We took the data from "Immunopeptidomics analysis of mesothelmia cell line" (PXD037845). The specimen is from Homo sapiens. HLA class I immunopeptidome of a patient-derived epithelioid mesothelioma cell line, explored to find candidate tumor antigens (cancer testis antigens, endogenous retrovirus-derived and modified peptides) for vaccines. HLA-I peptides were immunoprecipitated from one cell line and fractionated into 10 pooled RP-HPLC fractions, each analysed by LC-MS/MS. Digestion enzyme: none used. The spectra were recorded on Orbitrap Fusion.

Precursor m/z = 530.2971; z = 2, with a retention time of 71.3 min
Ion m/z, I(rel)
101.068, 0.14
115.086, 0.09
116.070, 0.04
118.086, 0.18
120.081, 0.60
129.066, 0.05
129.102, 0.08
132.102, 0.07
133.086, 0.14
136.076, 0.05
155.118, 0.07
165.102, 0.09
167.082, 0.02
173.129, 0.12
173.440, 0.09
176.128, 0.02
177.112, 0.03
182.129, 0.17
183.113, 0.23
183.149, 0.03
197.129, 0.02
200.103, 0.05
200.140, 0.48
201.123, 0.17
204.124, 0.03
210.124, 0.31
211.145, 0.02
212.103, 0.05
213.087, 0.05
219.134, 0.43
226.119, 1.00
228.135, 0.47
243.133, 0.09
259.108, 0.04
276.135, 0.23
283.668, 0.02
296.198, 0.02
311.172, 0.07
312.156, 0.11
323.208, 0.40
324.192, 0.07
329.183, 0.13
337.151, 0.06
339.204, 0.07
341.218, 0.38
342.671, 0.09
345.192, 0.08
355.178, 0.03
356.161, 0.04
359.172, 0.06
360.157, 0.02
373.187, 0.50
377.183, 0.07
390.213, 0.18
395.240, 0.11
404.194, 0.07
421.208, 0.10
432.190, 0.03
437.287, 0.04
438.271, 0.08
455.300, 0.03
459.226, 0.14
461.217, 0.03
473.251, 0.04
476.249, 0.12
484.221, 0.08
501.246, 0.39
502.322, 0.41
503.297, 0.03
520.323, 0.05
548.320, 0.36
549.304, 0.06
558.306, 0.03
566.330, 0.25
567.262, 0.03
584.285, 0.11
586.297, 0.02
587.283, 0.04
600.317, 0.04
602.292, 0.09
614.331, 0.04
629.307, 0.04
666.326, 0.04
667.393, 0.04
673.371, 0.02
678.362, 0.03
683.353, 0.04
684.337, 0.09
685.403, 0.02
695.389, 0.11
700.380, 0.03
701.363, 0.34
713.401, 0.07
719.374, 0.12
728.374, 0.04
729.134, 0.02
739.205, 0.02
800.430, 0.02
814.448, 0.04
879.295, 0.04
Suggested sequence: QVIPQFQTV (near certain)
Modified residues: none | Formula: C49H78N12O14 | Precursor mass error: +3.4 ppm | Share of listed intensity explained: 64% | Cleavages seen: 7 of 8 | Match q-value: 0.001 | Protein match: Transcription factor Sp1 (SP1, P08047) | Residues: 174-182 | Organism: Homo sapiens | Neutral mass: 1058.580 Da
Assigned peaks: 118.086 y1; 120.081 Imm-F; 183.149 internal-IP-28; 200.140 a2; 201.123 y2-18; 210.124 b2-18; 211.145 internal-IP; 219.134 y2; 226.119 internal-PQ; 228.135 b2; 276.135 internal-QF; 323.208 b3-18; 324.192 b3-17; 329.183 y3-18; 339.204 internal-IPQ; 341.218 b3; 359.172 internal-FQT-18; 373.187 internal-PQF; 377.183 internal-FQT; 404.194 internal-QFQ; 438.271 b4; 476.249 y4-18; 501.246 internal-PQFQ; 548.320 b5-18; 549.304 b5-17; 566.330 b5; 602.292 internal-PQFQT; 685.403 a6; 695.389 b6-18; 701.363 y6-18; 713.401 b6; 719.374 y6; 814.448 y7-18